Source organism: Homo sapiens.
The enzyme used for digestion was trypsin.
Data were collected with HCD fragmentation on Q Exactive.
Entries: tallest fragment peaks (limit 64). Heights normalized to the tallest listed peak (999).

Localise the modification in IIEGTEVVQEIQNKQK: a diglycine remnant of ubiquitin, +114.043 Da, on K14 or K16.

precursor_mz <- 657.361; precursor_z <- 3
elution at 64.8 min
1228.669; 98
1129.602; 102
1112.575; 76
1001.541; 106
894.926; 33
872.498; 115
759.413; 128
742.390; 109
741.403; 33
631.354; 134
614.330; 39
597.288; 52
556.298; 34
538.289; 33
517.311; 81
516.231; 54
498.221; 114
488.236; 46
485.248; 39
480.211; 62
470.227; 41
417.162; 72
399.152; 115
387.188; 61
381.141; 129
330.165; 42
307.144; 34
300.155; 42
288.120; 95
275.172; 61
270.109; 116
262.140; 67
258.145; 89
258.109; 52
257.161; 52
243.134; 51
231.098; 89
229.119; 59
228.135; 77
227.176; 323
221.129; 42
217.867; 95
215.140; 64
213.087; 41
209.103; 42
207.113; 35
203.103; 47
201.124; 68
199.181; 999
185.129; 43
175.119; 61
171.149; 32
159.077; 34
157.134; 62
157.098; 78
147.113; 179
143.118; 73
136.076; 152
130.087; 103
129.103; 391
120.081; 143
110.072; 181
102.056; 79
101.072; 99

The ion evidence from y1 at 147.113 and y2 at 275.172 matches a modified K14 and not a modification on K16. The site is K14: IIEGTEVVQEIQNK[+114.0429]QK.

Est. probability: 90%
Peaks accounted for: a2 at 199.181, y1-H2O at 129.103, b2 at 227.176, y1 at 147.113, y4 at 631.354, y5 at 759.413, internal EGT-H2O at 270.109, y6 at 872.498, y7 at 1001.541, y1-NH3 at 130.087, y8 at 1129.602, imm Q at 101.072, y9 at 1228.669, internal EGT at 288.120, y2-NH3 at 258.145, internal TE at 231.098, y3 at 517.311, imm E at 102.056, internal VQ at 228.135, y8-NH3 at 1112.575, internal EGTE at 417.162, internal EV-CO at 201.124, internal IE-CO at 215.140, internal GTEV at 387.188, y2 at 275.172, internal EV at 229.119, y2-H2O at 257.161, internal QE at 258.109, internal IE at 243.134, internal TE-CO at 203.103, internal IEG at 300.155, internal TEV at 330.165, internal TE-H2O at 213.087, internal QNK[+114.0429] at 485.248, y4-NH3 at 614.330, internal GT at 159.077, y8-H2O++ at 556.298